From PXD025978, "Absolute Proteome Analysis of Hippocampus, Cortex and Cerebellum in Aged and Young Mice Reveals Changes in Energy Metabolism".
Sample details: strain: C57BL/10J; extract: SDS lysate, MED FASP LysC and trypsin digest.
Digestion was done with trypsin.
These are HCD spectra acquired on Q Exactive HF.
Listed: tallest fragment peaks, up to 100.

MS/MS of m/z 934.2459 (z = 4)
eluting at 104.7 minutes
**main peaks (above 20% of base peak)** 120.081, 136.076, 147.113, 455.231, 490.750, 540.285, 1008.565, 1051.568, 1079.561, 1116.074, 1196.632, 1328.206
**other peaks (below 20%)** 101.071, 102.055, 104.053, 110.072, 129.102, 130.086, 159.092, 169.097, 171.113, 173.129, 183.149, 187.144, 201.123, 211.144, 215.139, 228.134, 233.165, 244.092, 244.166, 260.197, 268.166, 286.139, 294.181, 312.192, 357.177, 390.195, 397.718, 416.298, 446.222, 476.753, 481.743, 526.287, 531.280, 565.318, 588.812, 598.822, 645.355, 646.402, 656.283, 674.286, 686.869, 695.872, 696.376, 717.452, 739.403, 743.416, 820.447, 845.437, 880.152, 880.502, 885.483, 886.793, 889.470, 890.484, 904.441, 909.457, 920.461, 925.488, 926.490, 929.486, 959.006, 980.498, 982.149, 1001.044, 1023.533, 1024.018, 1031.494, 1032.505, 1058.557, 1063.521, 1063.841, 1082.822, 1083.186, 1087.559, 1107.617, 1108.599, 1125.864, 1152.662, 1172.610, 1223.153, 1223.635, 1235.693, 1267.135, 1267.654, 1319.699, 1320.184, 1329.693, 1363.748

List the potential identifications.
IGRTHTQDAVPLTLGQEFSGYVQQVQYAMVRIK, very strong, 99%

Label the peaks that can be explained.
490.750 → b9 2+
1079.561 → b10
455.231 → b8 2+
540.285 → b10 2+
1196.632 → b32 3+
120.081 → imm F
1116.074 → y19 2+
1328.206 → y23 2+
147.113 → y1
1051.568 → a10
136.076 → imm Y
1008.565 → y8
294.181 → PLT-H2O internal
101.071 → imm Q
129.102 → y1-H2O
980.498 → b9
312.192 → PLT internal
183.149 → PL-CO internal
880.502 → y7
211.144 → PL internal
110.072 → imm H
909.457 → b8
1172.610 → y20 2+
481.743 → b9-H2O 2+
130.086 → y1-NH3
959.006 → y16 2+
228.134 → VQ internal
717.452 → y6
416.298 → y3
102.055 → imm E
588.812 → b11 2+
171.113 → b2
1363.748 → y11
286.139 → DAV internal
215.139 → LT internal
531.280 → b10-H2O 2+
1023.533 → y17 2+
686.869 → b13-H2O 2+
104.053 → imm M
885.483 → y15 2+
1319.699 → y23-NH3 2+
1087.559 → y18 2+
1235.693 → y10
187.144 → LT-CO internal
743.416 → b14-H2O 2+
397.718 → b7 2+
645.355 → b12 2+
646.402 → y5
696.376 → b13 2+ M+1
565.318 → b5
695.872 → b13 2+
446.222 → b8-H2O 2+
244.092 → QD internal
260.197 → y2
268.166 → AVP internal

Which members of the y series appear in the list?
y1, y2, y3, y5, y6, y7, y8, y10, y11, y15, y16, y17, y18, y19, y20 and y23.

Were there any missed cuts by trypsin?
The number of missed sites is 2: after R3 and R31.

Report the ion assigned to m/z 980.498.
m/z 980.498, ion b9, the first 9 residues (IGRTHTQDA), charge 1+.